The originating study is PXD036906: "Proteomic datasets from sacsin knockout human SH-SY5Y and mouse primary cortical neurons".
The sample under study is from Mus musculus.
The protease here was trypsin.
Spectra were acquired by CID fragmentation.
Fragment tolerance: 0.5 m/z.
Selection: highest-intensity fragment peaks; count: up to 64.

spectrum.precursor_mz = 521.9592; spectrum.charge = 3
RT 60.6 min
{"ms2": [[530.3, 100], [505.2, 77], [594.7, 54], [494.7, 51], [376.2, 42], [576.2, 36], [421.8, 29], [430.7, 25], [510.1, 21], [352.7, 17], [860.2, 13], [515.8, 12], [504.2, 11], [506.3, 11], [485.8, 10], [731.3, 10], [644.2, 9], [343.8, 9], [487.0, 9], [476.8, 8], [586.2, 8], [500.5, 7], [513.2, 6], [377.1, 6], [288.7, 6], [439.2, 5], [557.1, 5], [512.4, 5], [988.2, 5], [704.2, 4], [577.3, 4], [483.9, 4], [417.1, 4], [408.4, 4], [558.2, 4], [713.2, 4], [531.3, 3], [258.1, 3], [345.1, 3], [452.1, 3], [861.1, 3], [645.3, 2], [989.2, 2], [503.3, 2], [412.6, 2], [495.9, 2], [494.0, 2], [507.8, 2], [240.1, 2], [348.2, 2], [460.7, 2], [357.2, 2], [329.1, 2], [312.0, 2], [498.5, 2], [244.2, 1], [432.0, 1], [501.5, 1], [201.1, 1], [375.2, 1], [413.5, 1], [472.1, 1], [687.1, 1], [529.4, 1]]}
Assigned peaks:
288.7,y3++
352.7,y4++
376.2,y1
377.1,y1 13C
417.1,y5++
421.8,b6-H2O++
430.7,b6++
485.8,b7-H2O++
494.7,b7++
504.2,y7++
505.2,y2
506.3,y2 13C
515.8,prec-H2O+++
530.3,b8++
557.1,b3
576.2,y3
577.3,y3 13C
594.7,b9++
644.2,b4
645.3,b4 13C
704.2,y4
713.2,b5-H2O
731.3,b5
860.2,b6
861.1,b6 13C
988.2,b7
989.2,b7 13C
Interpretation: [TMT6plex]-VDLSSEQAEK[TMT6plex]
Chance of being right: 99%
Modifications: a TMT 6/10/11-plex tag on the N-terminus and a TMT 6/10/11-plex tag on K10; Elemental formula: C61[13C]8H116N14[15N]2O24; Theoretical neutral mass: 1562.8557 Da; Source protein: Protein FAM98B (Fam98b, Q80VD1)